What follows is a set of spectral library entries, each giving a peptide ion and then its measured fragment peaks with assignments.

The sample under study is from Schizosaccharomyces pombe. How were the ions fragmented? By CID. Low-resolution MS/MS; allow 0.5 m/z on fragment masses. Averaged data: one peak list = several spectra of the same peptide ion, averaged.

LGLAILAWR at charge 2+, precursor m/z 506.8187
171.00,27;
175.10,36 (y1);
239.20,45;
242.10,50;
253.20,24;
281.10,51;
282.00,33;
283.10,79;
284.10,101 (b3);
285.10,36;
310.10,30;
327.20,111 (a4);
340.10,37;
355.10,212 (b4);
356.20,47 (b4 M+1);
361.20,407 (y2);
362.20,58 (y2 M+1);
375.10,22;
393.00,23;
400.20,56;
402.90,56;
417.10,27;
418.10,63;
421.80,74 (y7^2+);
423.30,81;
424.30,30;
432.30,686 (y3);
433.30,99 (y3 M+1);
440.30,205 (a5);
441.40,43;
450.30,36;
452.20,42;
465.30,27;
468.30,392 (b5);
469.30,75 (b5 M+1);
472.30,23;
475.30,27;
479.20,26;
480.30,29;
536.40,42;
539.40,57;
545.30,1000 (y4);
546.40,231 (y4 M+1);
553.30,72;
554.40,22;
563.30,37 (b6-18);
581.40,289 (b6);
582.30,73 (b6 M+1);
604.90,38;
607.10,31;
624.40,42 (a7);
634.30,44;
635.50,25;
637.50,38;
652.40,190 (b7);
653.40,60 (b7 M+1);
658.40,657 (y5);
659.50,159 (y5 M+1);
729.50,389 (y6);
730.50,110 (y6 M+1);
838.40,60;
842.60,89 (y7);
899.60,54 (y8);
900.60,25 (y8 M+1)
Estimated confidence: 99%

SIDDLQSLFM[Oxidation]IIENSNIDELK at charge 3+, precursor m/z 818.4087
504.30,473 (y4);
617.40,148 (y5);
640.30,203 (b11^2+);
644.40,217 (y11^2+ or a6);
654.40,146;
672.30,530 (b6);
708.30,286;
710.20,711;
714.20,145;
717.80,406 (y12^2+);
731.40,237 (y6);
732.30,180;
761.90,282;
764.30,122;
773.70,166;
782.90,429;
784.00,124;
788.00,132;
791.40,824 (y13^2+);
792.10,338;
796.80,215;
800.20,279;
802.50,134;
804.40,138;
806.80,1000;
809.00,159;
836.30,149;
848.00,142 (y14^2+);
854.40,165 (b8-18);
862.00,344 (b15^2+);
870.50,146;
872.40,370 (b8);
882.70,459;
887.20,252;
891.40,427 (y15^2+);
912.50,150;
914.30,129;
915.30,339;
932.50,475 (y8);
937.30,145;
946.50,170;
947.10,162;
955.50,421 (y16^2+);
962.90,142;
965.20,134;
966.70,169 (b17-18^2+);
975.40,681 (b17^2+);
976.10,271;
1019.40,277 (b9);
1033.60,143;
1044.40,393;
1061.40,674 (y9);
1062.50,198 (y9 M+1);
1088.50,153 (b19-18^2+);
1097.50,424 (b19^2+);
1118.40,428;
1119.30,128;
1127.20,342 (y19^2+);
1148.40,125;
1154.00,361 (b20^2+);
1154.70,169;
1166.50,126 (b10);
1279.30,417;
1392.90,193
Estimated confidence: 99%